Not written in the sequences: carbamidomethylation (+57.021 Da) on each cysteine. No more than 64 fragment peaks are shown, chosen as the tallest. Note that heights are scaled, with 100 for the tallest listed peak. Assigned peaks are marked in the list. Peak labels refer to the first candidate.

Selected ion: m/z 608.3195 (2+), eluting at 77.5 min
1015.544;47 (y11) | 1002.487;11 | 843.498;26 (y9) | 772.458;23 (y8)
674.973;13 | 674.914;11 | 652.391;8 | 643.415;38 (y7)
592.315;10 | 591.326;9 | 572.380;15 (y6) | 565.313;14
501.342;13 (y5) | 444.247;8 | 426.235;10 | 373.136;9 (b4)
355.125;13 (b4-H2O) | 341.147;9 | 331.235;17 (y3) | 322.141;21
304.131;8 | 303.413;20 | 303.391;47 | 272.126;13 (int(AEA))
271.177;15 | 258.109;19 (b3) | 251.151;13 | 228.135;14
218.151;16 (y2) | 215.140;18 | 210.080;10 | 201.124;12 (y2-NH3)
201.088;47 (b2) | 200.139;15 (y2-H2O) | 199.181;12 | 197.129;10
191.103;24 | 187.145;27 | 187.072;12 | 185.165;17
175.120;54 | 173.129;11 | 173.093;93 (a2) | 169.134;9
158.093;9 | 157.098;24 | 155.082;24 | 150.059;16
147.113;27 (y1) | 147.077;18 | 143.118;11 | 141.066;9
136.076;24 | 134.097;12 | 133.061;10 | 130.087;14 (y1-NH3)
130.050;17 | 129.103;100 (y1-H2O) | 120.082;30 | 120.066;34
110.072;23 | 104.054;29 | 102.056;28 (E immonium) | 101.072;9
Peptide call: AEGDAEAAGLLAK
Est. probability: 0.99
Modified residues: none | Molecular formula: C51H86N14O20 | Precursor mass error: +8.4 ppm | Share of listed intensity explained: 44% | Backbone bonds with an ion: 10 of 12 | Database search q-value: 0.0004 | Protein's organism: Drosophila melanogaster | Cleavage: one end was not made by the enzyme | Stretches of unproven order: A1-E2, G9-L10

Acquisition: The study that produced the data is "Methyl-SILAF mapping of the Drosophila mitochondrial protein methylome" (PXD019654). Sample from Drosophila melanogaster. The peptides come from proteins digested with trypsin. Fragmentation: HCD.